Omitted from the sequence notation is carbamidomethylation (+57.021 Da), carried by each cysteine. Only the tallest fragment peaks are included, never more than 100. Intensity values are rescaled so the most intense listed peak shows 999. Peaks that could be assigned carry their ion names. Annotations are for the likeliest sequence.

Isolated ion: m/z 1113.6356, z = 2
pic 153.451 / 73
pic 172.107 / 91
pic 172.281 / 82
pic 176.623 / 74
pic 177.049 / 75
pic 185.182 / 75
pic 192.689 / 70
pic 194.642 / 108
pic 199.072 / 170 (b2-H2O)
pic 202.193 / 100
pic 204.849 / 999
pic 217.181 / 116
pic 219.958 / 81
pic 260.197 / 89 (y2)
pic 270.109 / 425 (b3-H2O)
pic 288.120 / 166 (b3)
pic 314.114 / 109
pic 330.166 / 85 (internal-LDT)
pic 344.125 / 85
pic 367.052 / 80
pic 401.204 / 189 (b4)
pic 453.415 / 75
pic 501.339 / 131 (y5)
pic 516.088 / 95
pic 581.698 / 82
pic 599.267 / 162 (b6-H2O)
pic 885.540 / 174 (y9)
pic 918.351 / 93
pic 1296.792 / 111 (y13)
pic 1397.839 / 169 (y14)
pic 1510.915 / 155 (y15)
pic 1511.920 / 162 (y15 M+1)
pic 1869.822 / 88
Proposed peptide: DTALDTVITNALIVDAVAGIIK
Confidence: very likely
Modified residues: none; Cleavages seen: 8 of 21; Order not fixed by the main ion series: D1-A3, D5-V7, N10-I13, V14-V17, A18-I20, I21-K22

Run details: Digested with trypsin. Mass spectrometer used: Q Exactive.